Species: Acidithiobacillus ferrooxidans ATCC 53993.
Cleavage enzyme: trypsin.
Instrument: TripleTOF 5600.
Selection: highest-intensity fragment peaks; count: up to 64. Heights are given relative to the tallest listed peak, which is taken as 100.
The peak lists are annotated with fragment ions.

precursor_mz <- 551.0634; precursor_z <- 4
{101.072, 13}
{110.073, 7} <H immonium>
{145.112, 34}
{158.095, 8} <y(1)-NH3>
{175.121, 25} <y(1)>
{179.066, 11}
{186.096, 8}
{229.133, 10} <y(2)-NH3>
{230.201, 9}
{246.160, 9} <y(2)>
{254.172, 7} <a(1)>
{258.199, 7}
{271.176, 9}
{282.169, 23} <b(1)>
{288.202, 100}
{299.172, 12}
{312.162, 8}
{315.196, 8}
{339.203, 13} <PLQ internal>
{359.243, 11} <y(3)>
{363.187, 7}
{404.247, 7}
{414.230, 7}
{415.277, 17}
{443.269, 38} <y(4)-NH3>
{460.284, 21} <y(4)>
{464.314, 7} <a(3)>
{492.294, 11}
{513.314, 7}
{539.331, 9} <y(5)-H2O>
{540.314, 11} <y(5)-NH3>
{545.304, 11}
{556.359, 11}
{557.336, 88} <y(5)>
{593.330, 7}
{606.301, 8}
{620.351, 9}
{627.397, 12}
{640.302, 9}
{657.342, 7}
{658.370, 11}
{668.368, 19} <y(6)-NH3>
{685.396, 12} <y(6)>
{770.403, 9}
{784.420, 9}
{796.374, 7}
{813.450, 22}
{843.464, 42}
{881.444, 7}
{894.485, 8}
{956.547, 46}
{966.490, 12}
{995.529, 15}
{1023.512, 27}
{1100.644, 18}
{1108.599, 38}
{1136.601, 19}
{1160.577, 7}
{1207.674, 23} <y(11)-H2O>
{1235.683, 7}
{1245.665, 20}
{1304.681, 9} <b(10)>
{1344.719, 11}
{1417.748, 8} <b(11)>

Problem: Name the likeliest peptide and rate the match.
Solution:
1. (itraq4)-HPLQIQDRDGIVQPTIAR (0.99)